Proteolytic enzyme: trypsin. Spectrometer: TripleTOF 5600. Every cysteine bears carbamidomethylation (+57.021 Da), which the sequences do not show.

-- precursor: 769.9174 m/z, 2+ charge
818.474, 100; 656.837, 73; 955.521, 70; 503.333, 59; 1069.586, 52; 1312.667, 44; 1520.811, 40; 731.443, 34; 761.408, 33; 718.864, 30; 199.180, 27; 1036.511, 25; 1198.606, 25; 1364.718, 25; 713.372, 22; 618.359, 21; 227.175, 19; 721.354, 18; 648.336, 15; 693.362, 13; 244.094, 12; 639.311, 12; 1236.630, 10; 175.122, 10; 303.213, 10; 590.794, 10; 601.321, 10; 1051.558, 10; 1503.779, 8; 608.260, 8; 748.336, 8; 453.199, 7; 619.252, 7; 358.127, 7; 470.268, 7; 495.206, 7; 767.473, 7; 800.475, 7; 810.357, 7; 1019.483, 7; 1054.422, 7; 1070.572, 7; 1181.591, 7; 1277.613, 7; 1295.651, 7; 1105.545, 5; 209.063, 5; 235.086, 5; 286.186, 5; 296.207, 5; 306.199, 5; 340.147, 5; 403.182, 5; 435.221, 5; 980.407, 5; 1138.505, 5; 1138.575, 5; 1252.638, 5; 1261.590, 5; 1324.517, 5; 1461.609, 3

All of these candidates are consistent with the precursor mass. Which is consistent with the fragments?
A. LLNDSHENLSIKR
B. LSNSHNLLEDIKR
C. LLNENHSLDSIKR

C. The number of matched b and y ions is 11 for A, 5 for B and 18 for C.

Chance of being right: 99%
Identified fragments:
175.122,y1
303.213,y2
503.333,y4
618.359,y5
731.443,y6
818.474,y7
955.521,y8
1069.586,y9
1198.606,y10
1312.667,y11
656.837,y11++
713.372,y12++
227.175,b2
470.268,b4
721.354,b6
1036.511,b9
1236.630,b11
1364.718,b12
286.186,y2-NH3
601.321,y5-NH3
800.475,y7-H2O
1051.558,y9-H2O
1181.591,y10-NH3
1295.651,y11-NH3
1019.483,b9-NH3
1105.545,b10-H2O
199.180,a2
761.408,precursor-NH3++
244.094,internal NE
403.182,internal SLDS